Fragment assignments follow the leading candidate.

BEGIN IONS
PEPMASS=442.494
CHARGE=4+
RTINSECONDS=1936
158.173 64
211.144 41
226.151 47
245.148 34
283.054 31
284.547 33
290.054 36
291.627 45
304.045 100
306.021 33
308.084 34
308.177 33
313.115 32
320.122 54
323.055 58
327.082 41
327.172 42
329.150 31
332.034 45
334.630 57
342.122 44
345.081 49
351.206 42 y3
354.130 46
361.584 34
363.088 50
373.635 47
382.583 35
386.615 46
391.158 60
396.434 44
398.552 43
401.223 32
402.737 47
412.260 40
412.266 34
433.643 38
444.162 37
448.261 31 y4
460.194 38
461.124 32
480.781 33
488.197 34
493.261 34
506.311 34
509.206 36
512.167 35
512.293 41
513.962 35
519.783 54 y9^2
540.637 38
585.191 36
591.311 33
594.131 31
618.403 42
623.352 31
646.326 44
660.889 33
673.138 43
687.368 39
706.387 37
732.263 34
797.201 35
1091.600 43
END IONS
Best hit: MPKIKMPKFSMPGFK
Reliability: tentative
Close rivals: nothing close
Neutral mass: 1765.947 Da

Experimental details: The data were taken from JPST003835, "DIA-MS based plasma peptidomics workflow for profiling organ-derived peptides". In terms of species, the sample is from Mus musculus. Sample details: material: kidney; extract: endogenous peptide extract. There was no protease digestion in this experiment. The spectra were recorded on timsTOF HT.